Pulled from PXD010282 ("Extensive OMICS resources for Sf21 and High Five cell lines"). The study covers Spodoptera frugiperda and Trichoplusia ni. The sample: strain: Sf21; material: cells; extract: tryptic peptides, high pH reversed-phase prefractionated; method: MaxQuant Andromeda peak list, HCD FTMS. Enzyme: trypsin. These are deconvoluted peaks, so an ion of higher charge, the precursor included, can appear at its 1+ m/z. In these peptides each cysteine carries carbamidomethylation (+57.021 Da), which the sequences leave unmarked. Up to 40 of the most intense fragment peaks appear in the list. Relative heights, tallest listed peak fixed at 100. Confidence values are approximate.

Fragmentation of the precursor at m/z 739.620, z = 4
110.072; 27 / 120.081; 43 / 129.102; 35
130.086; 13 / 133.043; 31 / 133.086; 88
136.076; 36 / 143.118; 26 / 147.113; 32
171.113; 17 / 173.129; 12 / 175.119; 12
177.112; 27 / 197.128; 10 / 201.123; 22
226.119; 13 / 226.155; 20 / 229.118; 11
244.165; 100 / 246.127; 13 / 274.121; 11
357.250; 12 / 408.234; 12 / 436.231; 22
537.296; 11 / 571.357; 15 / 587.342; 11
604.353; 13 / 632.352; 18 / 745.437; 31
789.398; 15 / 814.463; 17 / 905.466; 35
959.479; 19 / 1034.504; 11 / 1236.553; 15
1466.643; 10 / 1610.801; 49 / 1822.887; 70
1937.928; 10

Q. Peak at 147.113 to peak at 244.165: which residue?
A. The two peaks differ by 97.052; this matches proline (P), residue mass 97.053.

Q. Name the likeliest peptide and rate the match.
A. VAQHPVLCIDPDFREFLESDTELPK (99%)

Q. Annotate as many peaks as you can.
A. y1 +K 147.11, y2 +P 244.17, y3 +L 357.25, y5 +TE 587.34, y7 +SD 789.40, y13 1610.80, y15 +PD 1822.89, y16 +D 1937.93, b2 +VA 171.11, b4 +QH 436.23, b6 +PV 632.35, b7 +L 745.44, b8 +C 905.47, y1-H2O 129.10, y1-NH3 130.09, y2-H2O 226.16, a2 143.12, a4 408.23, a6 604.35, PV internal 197.13, ID-CO internal 201.12, ID internal 229.12, LC-CO internal 246.13, LC internal 274.12, immonium H 110.07, immonium F 120.08, immonium C(cam) 133.04

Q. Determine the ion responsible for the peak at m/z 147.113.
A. The ion y1 gives the peak at m/z 147.113; it corresponds to the last residue (K), charge 1+.

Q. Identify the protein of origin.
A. Sorting nexin-2 isoform X1 (LOC118266055, A0A9R0DPK9, Spodoptera frugiperda), residues 194 to 218 (other genes whose proteins hold it: 3).

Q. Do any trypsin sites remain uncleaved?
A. The sequence shows 1: after R14.